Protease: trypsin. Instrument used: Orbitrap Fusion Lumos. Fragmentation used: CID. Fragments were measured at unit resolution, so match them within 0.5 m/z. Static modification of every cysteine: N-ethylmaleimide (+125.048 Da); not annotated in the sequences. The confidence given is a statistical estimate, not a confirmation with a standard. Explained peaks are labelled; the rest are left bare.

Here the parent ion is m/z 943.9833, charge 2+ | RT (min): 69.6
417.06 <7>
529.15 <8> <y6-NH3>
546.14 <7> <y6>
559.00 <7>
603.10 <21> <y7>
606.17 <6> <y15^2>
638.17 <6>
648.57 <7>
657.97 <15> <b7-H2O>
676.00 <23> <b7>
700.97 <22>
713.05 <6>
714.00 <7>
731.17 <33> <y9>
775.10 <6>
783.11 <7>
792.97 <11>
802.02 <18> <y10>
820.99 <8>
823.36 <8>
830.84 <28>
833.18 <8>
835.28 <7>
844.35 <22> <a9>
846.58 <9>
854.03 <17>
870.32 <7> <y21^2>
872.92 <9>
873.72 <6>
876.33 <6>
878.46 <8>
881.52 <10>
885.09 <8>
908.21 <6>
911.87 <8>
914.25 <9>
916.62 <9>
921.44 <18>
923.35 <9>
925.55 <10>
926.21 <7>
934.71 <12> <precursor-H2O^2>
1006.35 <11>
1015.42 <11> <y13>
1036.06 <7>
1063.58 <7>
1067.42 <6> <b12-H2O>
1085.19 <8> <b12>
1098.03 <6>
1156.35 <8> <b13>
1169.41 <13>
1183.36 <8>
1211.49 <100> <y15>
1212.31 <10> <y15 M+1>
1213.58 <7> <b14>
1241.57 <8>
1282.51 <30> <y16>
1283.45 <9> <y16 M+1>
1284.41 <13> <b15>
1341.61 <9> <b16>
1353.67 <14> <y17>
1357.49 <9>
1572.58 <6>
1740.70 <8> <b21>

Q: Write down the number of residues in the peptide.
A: The peptide is 22 residues long.

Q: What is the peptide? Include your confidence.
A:
1. FDVTAAAPVAAAAGAGDAAAAK | 99%

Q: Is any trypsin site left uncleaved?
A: None.

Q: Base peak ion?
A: m/z 1211.49 is identified as y15, representing the last 15 residues (PVAAAAGAGDAAAAK), charge 1+.